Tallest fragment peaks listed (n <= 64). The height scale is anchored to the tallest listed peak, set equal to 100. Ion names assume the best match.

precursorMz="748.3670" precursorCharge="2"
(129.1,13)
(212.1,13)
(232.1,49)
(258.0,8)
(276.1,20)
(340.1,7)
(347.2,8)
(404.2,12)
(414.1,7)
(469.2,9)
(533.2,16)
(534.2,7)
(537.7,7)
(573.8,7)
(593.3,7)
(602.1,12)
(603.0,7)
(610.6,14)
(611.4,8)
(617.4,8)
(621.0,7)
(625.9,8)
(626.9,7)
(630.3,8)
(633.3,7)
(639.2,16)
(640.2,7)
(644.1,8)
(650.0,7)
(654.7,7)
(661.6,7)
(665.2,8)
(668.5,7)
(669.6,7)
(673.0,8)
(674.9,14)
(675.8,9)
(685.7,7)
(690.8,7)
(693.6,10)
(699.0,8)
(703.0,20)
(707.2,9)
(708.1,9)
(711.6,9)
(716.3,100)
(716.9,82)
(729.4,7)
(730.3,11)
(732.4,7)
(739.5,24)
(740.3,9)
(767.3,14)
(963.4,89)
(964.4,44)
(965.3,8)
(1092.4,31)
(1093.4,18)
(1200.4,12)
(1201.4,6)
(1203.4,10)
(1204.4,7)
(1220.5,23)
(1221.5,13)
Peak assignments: y(8) = 963.4, y(2) = 232.1, y(8)+i = 964.4, y(9) = 1092.4, parent-18^2 = 739.5, y(10) = 1220.5, b(2) = 276.1, y(9)+i = 1093.4, y(5) = 639.2, b(4) = 533.2, y(11)^2 = 674.9, y(6) = 767.3, y(10)+i = 1221.5, b(3) = 404.2, b(2)-18 = 258.0, y(3) = 347.2, b(5) = 630.3, y(5)+i = 640.2, b(6) = 729.4, b(4)+i = 534.2, y(9)-18^2 = 537.7
Proposed peptide: M(ox)KQEPVKYEDGR (99%)
Theoretical neutral mass: 1494.7137 Da
Cleavages seen: 9 of 11
Protein: Uncharacterized protein (A0A913XH81)
Taxon: Exaiptasia diaphana

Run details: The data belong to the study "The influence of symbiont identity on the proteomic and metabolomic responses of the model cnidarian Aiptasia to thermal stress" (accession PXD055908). The sample was prepared from Exaiptasia diaphana. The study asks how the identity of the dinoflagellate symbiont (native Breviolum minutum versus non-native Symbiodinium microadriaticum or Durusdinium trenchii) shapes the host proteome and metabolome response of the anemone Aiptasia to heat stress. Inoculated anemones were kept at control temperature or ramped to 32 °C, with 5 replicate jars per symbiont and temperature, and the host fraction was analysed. The sample was digested using trypsin. The measurements used Orbitrap Fusion Lumos as the mass spectrometer and HCD for fragmentation. The fragment scans are low resolution (about ±0.5 m/z).